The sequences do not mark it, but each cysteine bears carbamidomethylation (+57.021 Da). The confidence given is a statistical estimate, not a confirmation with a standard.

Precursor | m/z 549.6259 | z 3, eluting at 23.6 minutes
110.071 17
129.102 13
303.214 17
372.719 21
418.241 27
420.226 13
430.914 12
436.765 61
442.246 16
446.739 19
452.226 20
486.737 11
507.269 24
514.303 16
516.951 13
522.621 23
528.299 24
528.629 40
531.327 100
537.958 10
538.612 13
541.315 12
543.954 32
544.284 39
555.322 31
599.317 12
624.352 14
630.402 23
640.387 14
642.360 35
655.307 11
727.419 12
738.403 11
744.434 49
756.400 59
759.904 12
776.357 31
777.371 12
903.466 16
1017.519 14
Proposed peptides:
#1 DRVALSNM(ox)NVIDRK (0.99)
Chemical formula: C67H119N23O23S
Monoisotopic mass: 1645.8570 Da
Error: -0.7 ppm
Marked peaks: y1-H2O = 129.102 | y2 = 303.214 | y6++ = 372.719 | y3 = 418.241 | b4 = 442.246 | b8++ = 452.226 | y4-NH3 = 514.303 | y4 = 531.327 | p-NH3+++ = 543.954 | p-NH3+++ isotope = 544.284 | b5 = 555.322 | b6-H2O = 624.352 | y5 = 630.402 | b6 = 642.360 | y6-NH3 = 727.419 | b7-H2O = 738.403 | y6 = 744.434 | b7 = 756.400

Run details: This sample is of Homo sapiens origin. The protease here was trypsin. Fragment ions were generated by HCD.